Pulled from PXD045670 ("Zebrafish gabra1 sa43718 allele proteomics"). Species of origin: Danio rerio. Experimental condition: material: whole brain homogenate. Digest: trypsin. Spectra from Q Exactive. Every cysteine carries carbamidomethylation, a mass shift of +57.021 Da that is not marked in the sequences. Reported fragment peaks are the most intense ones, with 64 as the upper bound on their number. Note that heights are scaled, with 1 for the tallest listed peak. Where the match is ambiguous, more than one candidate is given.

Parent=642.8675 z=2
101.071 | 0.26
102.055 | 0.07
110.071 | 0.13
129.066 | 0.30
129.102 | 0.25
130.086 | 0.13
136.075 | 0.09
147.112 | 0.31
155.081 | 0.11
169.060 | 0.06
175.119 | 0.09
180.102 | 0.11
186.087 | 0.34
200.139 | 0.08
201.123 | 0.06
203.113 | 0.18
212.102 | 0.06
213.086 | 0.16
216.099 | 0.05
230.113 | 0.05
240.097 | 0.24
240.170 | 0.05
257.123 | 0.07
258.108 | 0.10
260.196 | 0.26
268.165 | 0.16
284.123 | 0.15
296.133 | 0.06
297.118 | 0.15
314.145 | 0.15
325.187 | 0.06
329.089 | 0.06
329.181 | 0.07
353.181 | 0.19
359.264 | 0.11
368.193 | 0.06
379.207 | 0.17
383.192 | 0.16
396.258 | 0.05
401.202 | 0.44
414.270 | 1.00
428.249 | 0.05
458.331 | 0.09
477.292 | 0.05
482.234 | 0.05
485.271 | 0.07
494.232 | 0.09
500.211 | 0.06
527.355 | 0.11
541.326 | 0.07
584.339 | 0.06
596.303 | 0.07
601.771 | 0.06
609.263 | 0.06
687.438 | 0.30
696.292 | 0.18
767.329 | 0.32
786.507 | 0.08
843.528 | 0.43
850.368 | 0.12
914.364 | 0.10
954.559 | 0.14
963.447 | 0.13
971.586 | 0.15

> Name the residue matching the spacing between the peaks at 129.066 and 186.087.
The separation is 57.021, consistent with glycine (G) at residue mass 57.021.

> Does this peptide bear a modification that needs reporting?
Nope.

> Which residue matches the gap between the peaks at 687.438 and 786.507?
The residue matching the gap of 99.069 is valine (V), residue mass 99.068.

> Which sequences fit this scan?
{"GAGQQGVTQVVLK": 0.99}

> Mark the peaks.
ion	m/z
a2	101.071
b2	129.066
y1-H2O	129.102
y1-NH3	130.086
y1	147.112
b3	186.087
internal-AGQ	257.123
y2	260.196
b4-H2O	296.133
b4-NH3	297.118
b4	314.145
internal-VTQ	329.181
y3	359.264
internal-VTQV	428.249
y4	458.331
y9-H2O(2+)	477.292
y10-H2O(2+)	541.326
y6	687.438
y7	786.507
y8	843.528
y9-NH3	954.559
y9	971.586

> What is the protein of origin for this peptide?
Host cell factor 1 (hcfc1b, A0A8M9PQY4), residues 800 to 812.